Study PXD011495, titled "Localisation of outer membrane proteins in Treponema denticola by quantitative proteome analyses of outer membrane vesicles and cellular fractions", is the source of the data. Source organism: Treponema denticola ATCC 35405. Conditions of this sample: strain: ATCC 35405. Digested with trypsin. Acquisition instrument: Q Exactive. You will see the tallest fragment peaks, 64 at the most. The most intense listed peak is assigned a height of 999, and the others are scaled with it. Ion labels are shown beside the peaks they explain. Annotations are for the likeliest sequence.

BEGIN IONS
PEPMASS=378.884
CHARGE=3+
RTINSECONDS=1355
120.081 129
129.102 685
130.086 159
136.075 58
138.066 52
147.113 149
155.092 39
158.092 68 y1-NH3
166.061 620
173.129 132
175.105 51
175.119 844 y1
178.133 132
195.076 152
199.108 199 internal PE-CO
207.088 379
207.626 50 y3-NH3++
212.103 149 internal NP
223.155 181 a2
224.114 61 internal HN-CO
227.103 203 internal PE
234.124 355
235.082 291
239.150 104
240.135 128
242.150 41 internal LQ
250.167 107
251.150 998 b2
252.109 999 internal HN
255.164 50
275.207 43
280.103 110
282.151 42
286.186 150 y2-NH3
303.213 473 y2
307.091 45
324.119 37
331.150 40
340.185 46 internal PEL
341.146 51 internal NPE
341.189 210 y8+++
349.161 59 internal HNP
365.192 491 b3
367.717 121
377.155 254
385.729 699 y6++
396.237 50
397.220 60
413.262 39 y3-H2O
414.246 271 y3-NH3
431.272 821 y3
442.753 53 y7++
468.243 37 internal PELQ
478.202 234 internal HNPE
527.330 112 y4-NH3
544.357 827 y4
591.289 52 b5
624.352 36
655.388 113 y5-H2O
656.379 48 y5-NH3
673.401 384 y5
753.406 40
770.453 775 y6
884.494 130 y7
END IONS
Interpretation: IHNPELQKR
Match confidence: high, 99%
Close rivals: none
Modifications: none
Calculated monoisotopic mass: 1133.6305 Da
Share of listed intensity explained: 68%
Cleavages seen: 8 of 8
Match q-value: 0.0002
Protein: Aspartate--tRNA(Asp/Asn) ligase (aspS, Q73MC2)
Location: 495-503
Species: Treponema denticola
Order taken from the database: none